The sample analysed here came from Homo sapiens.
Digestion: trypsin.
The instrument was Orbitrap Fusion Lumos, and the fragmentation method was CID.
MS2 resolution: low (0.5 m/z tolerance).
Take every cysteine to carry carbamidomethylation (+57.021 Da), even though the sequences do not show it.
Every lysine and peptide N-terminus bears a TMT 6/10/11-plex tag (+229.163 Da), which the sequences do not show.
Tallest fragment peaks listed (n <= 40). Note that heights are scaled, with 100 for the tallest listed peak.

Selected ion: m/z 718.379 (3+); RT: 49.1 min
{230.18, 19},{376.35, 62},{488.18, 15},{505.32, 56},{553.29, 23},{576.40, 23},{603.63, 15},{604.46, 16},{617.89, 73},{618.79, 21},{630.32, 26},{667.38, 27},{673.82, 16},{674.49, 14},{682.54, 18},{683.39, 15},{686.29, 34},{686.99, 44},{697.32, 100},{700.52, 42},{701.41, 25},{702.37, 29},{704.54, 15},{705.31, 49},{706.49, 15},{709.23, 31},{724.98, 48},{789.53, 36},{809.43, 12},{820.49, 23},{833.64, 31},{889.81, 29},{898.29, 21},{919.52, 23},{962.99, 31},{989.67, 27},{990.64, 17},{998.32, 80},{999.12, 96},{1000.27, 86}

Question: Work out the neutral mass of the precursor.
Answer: The m/z less the proton mass (1.00728), all multiplied by 3, is 2152.115 Da.

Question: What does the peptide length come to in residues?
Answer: Peptide length = 12 residues.

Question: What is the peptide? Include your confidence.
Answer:
1. EEEKMEVDEAEK, near certain, 99%

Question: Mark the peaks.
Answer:
  376.35 y1
  505.32 y2
  553.29 b5 2+
  576.40 y3
  617.89 b6 2+
  667.38 b7 2+
  705.31 y4
  706.49 y4 isotope
  724.98 b8 2+
  789.53 b9 2+
  820.49 y5
  833.64 y10 2+
  889.81 b11 2+ or y11-NH3 2+
  898.29 y11 2+
  919.52 y6

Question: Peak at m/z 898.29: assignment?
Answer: The peak at m/z 898.29 is assigned to y11 2+, which represents the last 11 residues (EEKMEVDEAEK), charge 2+.

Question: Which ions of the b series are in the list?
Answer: b5, b6, b7, b8 and b9.

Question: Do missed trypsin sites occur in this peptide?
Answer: 1 left uncut: after K4.